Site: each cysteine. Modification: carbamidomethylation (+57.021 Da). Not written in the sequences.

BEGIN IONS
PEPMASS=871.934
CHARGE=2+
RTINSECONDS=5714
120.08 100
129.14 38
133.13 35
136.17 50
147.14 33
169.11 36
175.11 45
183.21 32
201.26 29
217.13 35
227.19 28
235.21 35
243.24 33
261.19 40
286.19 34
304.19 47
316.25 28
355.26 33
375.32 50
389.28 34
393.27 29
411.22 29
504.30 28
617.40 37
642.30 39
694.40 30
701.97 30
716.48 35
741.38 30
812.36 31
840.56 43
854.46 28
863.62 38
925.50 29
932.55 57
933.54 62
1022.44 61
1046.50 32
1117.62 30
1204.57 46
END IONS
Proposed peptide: FSSAFSALSEVLDNQK [99%]
PTMs: none; Share of listed intensity explained: 30%; Cleavages seen: 8 of 15; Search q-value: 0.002; Observed mass: 1741.853 Da
Ions assigned: 129.14 -> y1-H2O+; 147.14 -> y1+; 217.13 -> b2-H2O+; 235.21 -> b2+; 304.19 -> b3-H2O+; 375.32 -> b4-H2O+; 389.28 -> y3+; 393.27 -> b4+; 504.30 -> y4+; 617.40 -> y5+; 716.48 -> y6+; 932.55 -> y8+

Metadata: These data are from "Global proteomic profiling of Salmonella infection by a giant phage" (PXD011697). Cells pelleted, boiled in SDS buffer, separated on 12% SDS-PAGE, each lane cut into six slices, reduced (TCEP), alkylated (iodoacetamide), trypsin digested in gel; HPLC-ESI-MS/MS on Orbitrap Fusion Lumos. Conditions of this sample: organism: Salmonella enterica serovar Typhimurium; material: cells; medium: M9CA medium with glucose. For digestion, trypsin was used. Instrument used: Orbitrap Fusion Lumos. Fragment masses are of low resolution, good to about 0.5 m/z.